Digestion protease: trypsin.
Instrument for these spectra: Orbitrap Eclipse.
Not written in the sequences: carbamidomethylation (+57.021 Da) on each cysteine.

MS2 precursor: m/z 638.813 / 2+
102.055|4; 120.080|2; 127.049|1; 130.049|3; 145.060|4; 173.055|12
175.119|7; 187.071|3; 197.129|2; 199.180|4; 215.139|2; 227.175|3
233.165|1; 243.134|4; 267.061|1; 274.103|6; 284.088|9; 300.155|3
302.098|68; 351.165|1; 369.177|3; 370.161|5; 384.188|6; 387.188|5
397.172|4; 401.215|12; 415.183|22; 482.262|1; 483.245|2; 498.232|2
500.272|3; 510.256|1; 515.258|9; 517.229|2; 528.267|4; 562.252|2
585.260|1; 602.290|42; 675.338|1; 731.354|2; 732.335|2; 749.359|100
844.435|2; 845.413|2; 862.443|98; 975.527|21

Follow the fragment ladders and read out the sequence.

Converting the precursor at m/z 638.813 (2+) to neutral mass gives 1275.611 Da.

Starting from water plus a proton (19.018), the y series reads from the C-terminus:
y1 175.119: +156.101 = R
y3 401.215: +226.096 = a mass that would fit E + P
y4 515.258: +114.043 = N
y5 602.290: +87.032 = S
y6 749.359: +147.069 = F
y7 862.443: +113.084 = L/I
y8 975.527: +113.084 = L/I
From the last y ion to the whole peptide (MH+): 301.09 = a mass that would fit D + W

From the N-terminus, the b series, with one proton (1.007) as its origin:
b2 173.055: +172.048 = a mass that would fit D + G
b3 302.098: +129.043 = E
b4 415.183: +113.085 = L/I
b5 528.267: +113.084 = L/I
b6 675.338: +147.071 = F

Combined: [gap 172.048]ELLFSN[gap 226.096]R. These steps give only the mass of each gap. L = Leu or Ile.

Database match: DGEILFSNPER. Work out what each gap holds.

172.048 = DG (calculated 172.048)
226.096 = PE (calculated 226.095)
The peptide's calculated mass is 1275.610 Da.

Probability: 99%
Identified fragments:
- 175.119: y1
- 401.215: y3
- 515.258: y4
- 602.290: y5
- 749.359: y6
- 862.443: y7
- 975.527: y8
- 173.055: b2
- 302.098: b3
- 415.183: b4
- 528.267: b5
- 675.338: b6
- 384.188: y3-NH3
- 498.232: y4-NH3
- 585.260: y5-NH3
- 731.354: y6-H2O
- 732.335: y6-NH3
- 844.435: y7-H2O
- 845.413: y7-NH3
- 284.088: b3-H2O
- 397.172: b4-H2O
- 510.256: b5-H2O
- 145.060: a2
- 274.103: a3
- 387.188: a4
- 500.272: a5
- 187.071: int(GE)
- 199.180: int(IL-CO)
- 215.139: int(EI-CO)
- 227.175: int(IL)
- 243.134: int(EI)
- 300.155: int(GEI)
- 102.055: imm. E
- 120.080: imm. F